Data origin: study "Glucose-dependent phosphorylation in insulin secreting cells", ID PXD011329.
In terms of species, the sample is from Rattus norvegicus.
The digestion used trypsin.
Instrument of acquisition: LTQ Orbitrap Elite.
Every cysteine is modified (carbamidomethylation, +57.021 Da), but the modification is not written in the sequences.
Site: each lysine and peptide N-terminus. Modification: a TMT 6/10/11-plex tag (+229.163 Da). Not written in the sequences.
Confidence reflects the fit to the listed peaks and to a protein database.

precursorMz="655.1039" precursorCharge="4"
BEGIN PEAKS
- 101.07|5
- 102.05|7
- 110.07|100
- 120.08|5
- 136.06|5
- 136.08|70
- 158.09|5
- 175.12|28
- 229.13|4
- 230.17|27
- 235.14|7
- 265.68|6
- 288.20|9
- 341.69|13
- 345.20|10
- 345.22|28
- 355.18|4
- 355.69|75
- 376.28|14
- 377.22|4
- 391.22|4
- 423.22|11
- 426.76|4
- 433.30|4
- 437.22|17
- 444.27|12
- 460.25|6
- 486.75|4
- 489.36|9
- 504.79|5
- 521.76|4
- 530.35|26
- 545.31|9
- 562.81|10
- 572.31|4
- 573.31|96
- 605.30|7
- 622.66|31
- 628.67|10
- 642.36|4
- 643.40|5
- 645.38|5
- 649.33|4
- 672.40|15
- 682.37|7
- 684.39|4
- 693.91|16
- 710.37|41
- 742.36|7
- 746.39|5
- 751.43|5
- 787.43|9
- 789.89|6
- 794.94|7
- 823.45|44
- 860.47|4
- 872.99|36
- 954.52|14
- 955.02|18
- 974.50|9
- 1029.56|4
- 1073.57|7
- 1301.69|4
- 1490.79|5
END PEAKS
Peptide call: DVEHYVGSDKEIDVIDVAR (99%)
Modifications: only the fixed ones
Elemental formula: C109[13C]8H187N27[15N]2O38
Error: +2.4 ppm
Share of listed intensity explained: 73%
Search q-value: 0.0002
Protein match: Histone lysine demethylase PHF8 (Phf8, D4AD31)
Observed mass: 2616.386 Da
Order not fixed by the main ion series: E11-I12, V14-I15, V17-A18
Peak labels: 102.05 immonium E, 110.07 immonium H, 136.08 immonium Y, 158.09 y1-NH3, 175.12 y1, 229.13 y2-NH3, 230.17 intact tag, 345.20 b1, 345.22 y3, 355.69 b4²⁺, 437.22 b5²⁺, 444.27 b2, 460.25 y4, 486.75 b6²⁺, 545.31 a3, 573.31 b3, 649.33 b13³⁺, 672.40 y6, 682.37 y16³⁺, 693.91 y10²⁺, 710.37 b4, 751.43 y11²⁺, 787.43 y7, 794.94 y12²⁺, 823.45 y13²⁺, 872.99 y14²⁺, 954.52 y15²⁺, 955.02 y15²⁺ M+1, 1029.56 y9